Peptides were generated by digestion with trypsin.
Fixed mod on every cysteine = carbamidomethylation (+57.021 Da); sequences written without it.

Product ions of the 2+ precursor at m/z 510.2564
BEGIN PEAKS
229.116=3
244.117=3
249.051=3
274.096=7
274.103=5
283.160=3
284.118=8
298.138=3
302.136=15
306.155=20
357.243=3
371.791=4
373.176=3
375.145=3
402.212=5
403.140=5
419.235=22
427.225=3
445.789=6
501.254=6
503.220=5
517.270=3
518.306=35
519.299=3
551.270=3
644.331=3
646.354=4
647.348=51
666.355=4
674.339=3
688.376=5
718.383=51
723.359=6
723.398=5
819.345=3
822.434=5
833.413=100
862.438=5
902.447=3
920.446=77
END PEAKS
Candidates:
- VSDAEVLMR: 0.99
PTMs: none
Calculated monoisotopic mass: 1018.5117 Da
Observed mass: 1018.498 Da
Order taken from the database: M8-R9
Peak identities: 229.116 is int(EV) | 274.103 is int(SDA) | 284.118 is b3-H2O+ | 302.136 is b3+ | 306.155 is y2+ | 373.176 is b4+ | 402.212 is y3-NH3+ | 403.140 is int(SDAE) | 419.235 is y3+ | 501.254 is p-H2O++ | 518.306 is y4+ | 647.348 is y5+ | 718.383 is y6+ | 833.413 is y7+ | 902.447 is y8-H2O+ | 920.446 is y8+